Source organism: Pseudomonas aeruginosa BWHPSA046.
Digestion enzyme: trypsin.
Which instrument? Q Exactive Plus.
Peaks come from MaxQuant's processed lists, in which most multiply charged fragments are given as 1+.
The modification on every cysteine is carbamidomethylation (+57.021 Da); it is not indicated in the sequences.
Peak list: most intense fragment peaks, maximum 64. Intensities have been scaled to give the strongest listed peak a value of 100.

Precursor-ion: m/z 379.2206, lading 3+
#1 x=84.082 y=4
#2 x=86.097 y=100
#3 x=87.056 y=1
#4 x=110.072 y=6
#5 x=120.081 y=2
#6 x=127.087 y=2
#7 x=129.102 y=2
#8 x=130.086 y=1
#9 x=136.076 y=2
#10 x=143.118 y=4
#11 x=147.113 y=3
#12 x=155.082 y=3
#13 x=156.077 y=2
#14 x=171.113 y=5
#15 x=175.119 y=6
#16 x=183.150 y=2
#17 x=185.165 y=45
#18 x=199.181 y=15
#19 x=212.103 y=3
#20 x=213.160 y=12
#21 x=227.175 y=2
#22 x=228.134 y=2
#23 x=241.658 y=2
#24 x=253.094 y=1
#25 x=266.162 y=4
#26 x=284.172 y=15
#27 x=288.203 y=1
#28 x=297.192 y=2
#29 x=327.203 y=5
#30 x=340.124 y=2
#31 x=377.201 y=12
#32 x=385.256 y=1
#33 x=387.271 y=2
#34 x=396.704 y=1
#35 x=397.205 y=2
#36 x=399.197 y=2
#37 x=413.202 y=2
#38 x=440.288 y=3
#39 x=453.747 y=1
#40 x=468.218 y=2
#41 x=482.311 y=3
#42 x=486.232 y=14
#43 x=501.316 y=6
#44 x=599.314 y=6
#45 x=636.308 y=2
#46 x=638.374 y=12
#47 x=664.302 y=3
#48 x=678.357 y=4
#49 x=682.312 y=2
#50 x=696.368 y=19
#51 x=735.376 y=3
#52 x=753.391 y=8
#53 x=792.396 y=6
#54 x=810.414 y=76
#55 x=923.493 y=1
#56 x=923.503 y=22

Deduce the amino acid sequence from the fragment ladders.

Precursor m/z = 379.2206, charge = 3+, neutral mass = 1134.640 Da.

Reading from the C-terminal end, the y series starts at water plus a proton (19.018):
y1 147.113: +128.095 = K
y2 284.172: +137.059 = H
y3 399.197: +115.025 = D
y4 486.232: +87.035 = S
y5 599.314: +113.082 = L/I
y6 696.368: +97.054 = P
y7 753.391: +57.023 = G
y8 810.414: +57.023 = G
y9 923.493: +113.079 = L/I
Going from the last y ion to the whole peptide (MH+): 212.15 = possibly L/I + V (order not shown)

b series from the N-terminal end, starting value H+ (1.007):
b2 213.160: +212.153 = possibly L/I + V (order not shown)
b? 440.288: +227.128 = possibly A + R, or L/I + N, or Q + V (order not shown)

So far the sequence reads <212.153>LGGPLSDHK, with masses in place of the unread parts. Mass does not tell L from I, so L stands for either.

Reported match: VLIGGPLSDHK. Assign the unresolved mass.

VL accounts for the 212.153 gap (calc. 212.152).
Calculated mass 1134.640 Da; observed 1134.640 Da.

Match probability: 99%
Peak identities: immonium K-NH3 (84.082), immonium L/I (86.097), immonium H (110.072), internal GP-CO (127.087), y_1-H2O (129.102), y_1-NH3 (130.086), internal IG-CO (143.118), y_1 (147.113), internal GP (155.082), internal IG (171.113), a_2 (185.165), internal LI-CO (199.181), internal GGP (212.103), b_2 (213.160), internal LI (227.175), internal IGG (228.134), internal DH (253.094), y_2-H2O (266.162), y_2 (284.172), internal SDH (340.124), y_7(2+) (377.201), y_8-H2O(2+) (396.704), y_3 (399.197), internal PLSD (413.202), b_5 (440.288), y_4-H2O (468.218), y_4 (486.232), y_5 (599.314), y_6-H2O (678.357), y_6 (696.368), y_7-H2O (735.376), y_7 (753.391), y_8-H2O (792.396), y_8 (810.414), y_9 (923.493)